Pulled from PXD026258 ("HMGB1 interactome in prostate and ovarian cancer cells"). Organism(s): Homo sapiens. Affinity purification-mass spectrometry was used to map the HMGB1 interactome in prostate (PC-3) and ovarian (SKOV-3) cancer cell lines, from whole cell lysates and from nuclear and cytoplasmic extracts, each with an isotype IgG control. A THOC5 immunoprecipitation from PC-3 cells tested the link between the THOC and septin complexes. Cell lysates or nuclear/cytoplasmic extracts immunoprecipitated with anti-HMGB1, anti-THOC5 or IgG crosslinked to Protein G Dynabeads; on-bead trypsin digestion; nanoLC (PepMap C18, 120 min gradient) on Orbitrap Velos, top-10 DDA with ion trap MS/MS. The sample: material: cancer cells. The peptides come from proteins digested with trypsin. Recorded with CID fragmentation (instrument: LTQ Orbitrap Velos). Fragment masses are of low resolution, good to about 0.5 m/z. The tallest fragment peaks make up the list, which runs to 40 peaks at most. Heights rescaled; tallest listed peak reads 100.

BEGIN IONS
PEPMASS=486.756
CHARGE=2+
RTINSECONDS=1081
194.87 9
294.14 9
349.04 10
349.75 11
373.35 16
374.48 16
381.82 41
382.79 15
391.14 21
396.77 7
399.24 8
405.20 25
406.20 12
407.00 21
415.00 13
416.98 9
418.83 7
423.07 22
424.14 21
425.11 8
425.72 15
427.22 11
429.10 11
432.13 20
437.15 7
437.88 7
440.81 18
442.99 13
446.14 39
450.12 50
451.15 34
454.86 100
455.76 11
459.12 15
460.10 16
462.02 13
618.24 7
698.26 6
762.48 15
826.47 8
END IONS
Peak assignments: 294.14 [b2+]; 405.20 [b3-H2O+ or y3-NH3+]; 423.07 [b3+]; 698.26 [b5+]; 826.47 [b6+]
Best match: RHEQM(ox)KK, probability 90%
Modified residues: oxidation on M5
Share of listed intensity explained: 10%
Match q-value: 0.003
Protein match: Septin-7 (SEPTIN7, Q16181)
Position in protein: 382-388
Precursor neutral mass: 971.497 Da
Residues whose order the peaks leave open: R1-H2, Q4-M5